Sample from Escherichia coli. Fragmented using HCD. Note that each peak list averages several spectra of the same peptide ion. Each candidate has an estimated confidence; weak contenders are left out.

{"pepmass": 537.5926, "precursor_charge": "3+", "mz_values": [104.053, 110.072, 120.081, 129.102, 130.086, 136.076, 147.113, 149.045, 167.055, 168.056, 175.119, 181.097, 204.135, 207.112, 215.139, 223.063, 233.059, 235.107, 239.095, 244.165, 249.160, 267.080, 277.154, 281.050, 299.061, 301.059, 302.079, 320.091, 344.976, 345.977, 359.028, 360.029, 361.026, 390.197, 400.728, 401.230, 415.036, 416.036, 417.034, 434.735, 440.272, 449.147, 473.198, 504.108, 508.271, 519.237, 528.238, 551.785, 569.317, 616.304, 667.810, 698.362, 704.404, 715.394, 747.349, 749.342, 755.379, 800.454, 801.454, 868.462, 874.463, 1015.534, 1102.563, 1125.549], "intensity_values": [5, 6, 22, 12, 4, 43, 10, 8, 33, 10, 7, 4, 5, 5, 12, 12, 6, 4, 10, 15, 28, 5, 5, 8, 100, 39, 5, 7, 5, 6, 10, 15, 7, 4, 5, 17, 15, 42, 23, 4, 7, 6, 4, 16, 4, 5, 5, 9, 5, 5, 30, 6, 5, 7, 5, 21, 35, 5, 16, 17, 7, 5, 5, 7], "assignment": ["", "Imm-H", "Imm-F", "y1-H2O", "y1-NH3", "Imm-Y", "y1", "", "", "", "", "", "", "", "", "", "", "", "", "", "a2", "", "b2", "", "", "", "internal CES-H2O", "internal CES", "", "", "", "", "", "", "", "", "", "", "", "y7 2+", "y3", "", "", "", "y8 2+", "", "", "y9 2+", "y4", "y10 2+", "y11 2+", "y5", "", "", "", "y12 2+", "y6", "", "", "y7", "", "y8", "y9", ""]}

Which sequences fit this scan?
* IYCESFLGEEHRK (prob. 99%)

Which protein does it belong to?
Phosphoglucomutase (pgm, P36938), residues 517 to 529.

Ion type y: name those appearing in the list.
y1, y3, y4, y5, y6, y7, y8, y9, y10, y11 and y12.

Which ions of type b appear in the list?
b2.